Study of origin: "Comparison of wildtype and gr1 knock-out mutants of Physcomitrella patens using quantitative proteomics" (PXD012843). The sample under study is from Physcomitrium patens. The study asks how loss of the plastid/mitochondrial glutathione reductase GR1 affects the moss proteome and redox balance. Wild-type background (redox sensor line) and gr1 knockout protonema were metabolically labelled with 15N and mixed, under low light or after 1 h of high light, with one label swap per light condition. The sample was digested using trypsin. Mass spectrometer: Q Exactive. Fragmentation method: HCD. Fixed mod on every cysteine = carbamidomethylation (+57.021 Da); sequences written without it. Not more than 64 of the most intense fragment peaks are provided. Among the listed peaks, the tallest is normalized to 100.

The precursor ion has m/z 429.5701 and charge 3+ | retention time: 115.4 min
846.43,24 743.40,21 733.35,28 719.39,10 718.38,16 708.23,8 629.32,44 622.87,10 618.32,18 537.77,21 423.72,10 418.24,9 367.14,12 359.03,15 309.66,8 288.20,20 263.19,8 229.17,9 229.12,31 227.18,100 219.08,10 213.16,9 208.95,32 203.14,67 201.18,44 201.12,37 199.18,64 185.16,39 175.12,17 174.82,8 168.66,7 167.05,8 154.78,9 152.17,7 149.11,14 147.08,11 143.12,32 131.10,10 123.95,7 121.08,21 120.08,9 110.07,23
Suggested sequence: LVDLLDEAKDR, probability 0.99
Modified residues: none
Share of listed intensity explained: 20%
Bond coverage: 6 of 10
Species: Physcomitrium patens
Neutral mass: 1285.688 Da
Stretches of unproven order: L1-V2, D3-L4, E7-A8, K9-D10
Annotated peaks:
- 175.12: y1 +R
- 418.24: y3 +KD
- 618.32: y5 +EA
- 309.66: y5^2
- 733.35: y6 +D
- 846.43: y7 +L
- 423.72: y7^2
- 537.77: y9^2 +DL
- 213.16: b2 +LV
- 185.16: a2